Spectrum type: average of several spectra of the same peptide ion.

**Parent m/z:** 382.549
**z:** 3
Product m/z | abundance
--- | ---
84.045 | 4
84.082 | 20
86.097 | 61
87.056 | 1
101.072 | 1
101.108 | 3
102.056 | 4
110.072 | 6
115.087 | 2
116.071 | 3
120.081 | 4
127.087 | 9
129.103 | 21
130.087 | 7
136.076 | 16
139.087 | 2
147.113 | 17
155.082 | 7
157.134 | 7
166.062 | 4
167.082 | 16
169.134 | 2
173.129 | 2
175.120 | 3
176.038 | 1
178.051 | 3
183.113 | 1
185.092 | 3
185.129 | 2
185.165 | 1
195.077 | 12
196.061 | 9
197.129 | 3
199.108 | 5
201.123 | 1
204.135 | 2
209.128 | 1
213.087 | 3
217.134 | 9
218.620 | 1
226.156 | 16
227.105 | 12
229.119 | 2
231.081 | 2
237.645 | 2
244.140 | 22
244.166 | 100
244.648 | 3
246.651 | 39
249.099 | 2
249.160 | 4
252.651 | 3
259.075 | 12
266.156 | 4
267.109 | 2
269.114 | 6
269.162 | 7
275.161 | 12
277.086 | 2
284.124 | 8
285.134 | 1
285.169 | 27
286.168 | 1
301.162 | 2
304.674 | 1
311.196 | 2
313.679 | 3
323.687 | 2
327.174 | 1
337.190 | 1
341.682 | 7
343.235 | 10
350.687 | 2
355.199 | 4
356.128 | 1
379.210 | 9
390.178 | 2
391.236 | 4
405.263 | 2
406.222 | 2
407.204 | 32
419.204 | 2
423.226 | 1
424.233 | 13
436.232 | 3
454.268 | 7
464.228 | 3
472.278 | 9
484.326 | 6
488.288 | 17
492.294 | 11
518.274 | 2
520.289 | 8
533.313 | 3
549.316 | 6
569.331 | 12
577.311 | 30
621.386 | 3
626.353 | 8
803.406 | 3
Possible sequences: {"SRYIGPEVPK": 0.99}
Modified residues: none
Molecular formula: C52H84N14O15
Theoretical neutral mass: 1144.6241 Da
Explained intensity: 65%
Bond coverage: 8 of 9
Source protein: Catalase-peroxidase (katG, P13029)
Protein's organism: Escherichia coli
Residues the ladder does not order: S1-R2
Assignments: 244.166 y2; 86.097 immonium L/I; 407.204 b3; 577.311 b5; 285.169 y5(2+); 244.140 b2; 129.103 y1-H2O; 84.082 immonium K-NH3; 147.113 y1; 136.076 immonium Y; 226.156 y2-H2O; 227.105 int(PE); 569.331 y5; 492.294 a4; 343.235 y3; 379.210 a3; 472.278 y4; 127.087 int(GP-CO); 284.124 int(GPE); 626.353 y6; 520.289 b4; 454.268 y4-H2O; 130.087 y1-NH3; 155.082 int(GP); 549.316 a5; 199.108 int(PE-CO); 102.056 immonium E; 84.045 immonium E-H2O; 803.406 b7; 313.679 y6(2+); 101.108 immonium K; 197.129 int(VP); 169.134 int(VP-CO); 390.178 b3-NH3; 229.119 int(EV); 304.674 y6-H2O(2+); 201.123 int(EV-CO); 423.226 int(PEVP)

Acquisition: This sample is of Escherichia coli origin. Which fragmentation method? HCD.